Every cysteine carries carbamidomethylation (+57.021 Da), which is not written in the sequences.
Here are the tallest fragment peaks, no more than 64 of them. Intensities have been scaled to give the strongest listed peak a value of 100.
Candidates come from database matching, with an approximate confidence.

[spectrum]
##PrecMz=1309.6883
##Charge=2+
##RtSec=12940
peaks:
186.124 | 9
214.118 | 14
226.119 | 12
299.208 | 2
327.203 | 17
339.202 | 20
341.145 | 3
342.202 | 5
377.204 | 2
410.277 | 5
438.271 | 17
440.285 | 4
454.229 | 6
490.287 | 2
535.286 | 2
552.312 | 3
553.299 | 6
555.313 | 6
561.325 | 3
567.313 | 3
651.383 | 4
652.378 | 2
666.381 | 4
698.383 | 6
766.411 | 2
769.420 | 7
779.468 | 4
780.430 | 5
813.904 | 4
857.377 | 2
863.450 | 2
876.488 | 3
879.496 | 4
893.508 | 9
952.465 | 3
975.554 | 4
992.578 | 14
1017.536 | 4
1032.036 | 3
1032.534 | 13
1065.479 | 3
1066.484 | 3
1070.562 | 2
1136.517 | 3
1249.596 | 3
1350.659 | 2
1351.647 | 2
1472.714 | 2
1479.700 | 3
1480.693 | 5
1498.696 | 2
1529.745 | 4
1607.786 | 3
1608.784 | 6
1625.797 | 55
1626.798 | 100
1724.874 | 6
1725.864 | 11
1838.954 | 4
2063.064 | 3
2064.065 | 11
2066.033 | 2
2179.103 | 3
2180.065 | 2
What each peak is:
m/z 377.204: y_3
m/z 490.287: y_4
m/z 561.325: y_5
m/z 698.383: y_6
m/z 769.420: y_7
m/z 1070.562: y_10
m/z 1625.797: y_17
m/z 1724.874: y_18
m/z 2063.064: y_21
m/z 1032.036: y_21²⁺
m/z 214.118: b_2
m/z 327.203: b_3
m/z 440.285: b_4
m/z 555.313: b_5
m/z 780.430: b_7
m/z 893.508: b_8
m/z 992.578: b_9
m/z 1607.786: y_17-H2O
m/z 1608.784: y_17-NH3
m/z 876.488: b_8-NH3
m/z 975.554: b_9-NH3
m/z 186.124: a_2
m/z 299.208: a_3
m/z 339.202: PQL internal
m/z 341.145: DPQ internal
m/z 342.202: LLD internal
m/z 438.271: PQLV internal
m/z 454.229: LDPQ internal
m/z 1032.534: y_21²⁺ M+1
m/z 1626.798: y_17 M+1
m/z 1725.864: y_18 M+1
m/z 2064.065: y_21 M+1
Sequence: NVLLDPQLVPGGGASEMAVAHALTEK as its M+1 isotope
Reliability: good, 90%
Chemical formula: C114H189N31O37S | Monoisotopic mass: 2616.3581 Da | Share of listed intensity explained: 77% | Bond coverage: 13 of 25 | From protein: T-complex protein 1 subunit gamma (CCT3, P49368) | Taxon: Homo sapiens

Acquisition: The sample was taken from Homo sapiens. Sample details: material: high-grade serous ovarian tumour tissue; clinical group: high-grade serous ovarian cancer. Digestion protease: trypsin. Ions fragmented via HCD.